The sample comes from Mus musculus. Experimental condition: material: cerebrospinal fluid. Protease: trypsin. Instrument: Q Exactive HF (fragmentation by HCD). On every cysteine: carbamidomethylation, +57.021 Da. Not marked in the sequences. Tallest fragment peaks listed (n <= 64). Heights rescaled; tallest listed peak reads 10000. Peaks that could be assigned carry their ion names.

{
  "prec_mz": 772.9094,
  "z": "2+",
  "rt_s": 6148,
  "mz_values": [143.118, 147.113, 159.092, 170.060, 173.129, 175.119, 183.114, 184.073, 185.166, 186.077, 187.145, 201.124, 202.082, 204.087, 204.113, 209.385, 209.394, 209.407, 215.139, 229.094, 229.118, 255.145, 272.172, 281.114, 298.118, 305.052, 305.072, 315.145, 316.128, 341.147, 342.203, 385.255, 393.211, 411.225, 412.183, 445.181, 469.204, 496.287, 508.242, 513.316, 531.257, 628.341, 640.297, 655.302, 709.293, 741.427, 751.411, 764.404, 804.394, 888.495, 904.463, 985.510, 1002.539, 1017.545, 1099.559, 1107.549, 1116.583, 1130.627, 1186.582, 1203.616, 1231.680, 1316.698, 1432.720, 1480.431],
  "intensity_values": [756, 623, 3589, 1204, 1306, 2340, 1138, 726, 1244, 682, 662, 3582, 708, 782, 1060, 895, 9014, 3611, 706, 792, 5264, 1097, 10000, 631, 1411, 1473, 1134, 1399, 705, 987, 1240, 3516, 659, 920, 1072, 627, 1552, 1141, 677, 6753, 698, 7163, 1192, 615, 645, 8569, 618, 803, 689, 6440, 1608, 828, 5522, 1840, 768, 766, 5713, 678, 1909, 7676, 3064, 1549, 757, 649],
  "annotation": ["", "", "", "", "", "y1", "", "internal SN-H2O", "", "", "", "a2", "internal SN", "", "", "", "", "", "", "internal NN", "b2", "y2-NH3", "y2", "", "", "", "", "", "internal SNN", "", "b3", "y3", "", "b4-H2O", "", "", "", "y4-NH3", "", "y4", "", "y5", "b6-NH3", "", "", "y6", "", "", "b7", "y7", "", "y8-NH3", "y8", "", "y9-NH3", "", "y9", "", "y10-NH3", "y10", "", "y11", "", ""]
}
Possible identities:
#1 LDLSNNFLDQLPR	0.99
Mods: none
Chemical formula: C68H109N19O22
Error: +3.1 ppm
Bonds covered: 11 of 12
Species: Mus musculus
Observed mass: 1543.804 Da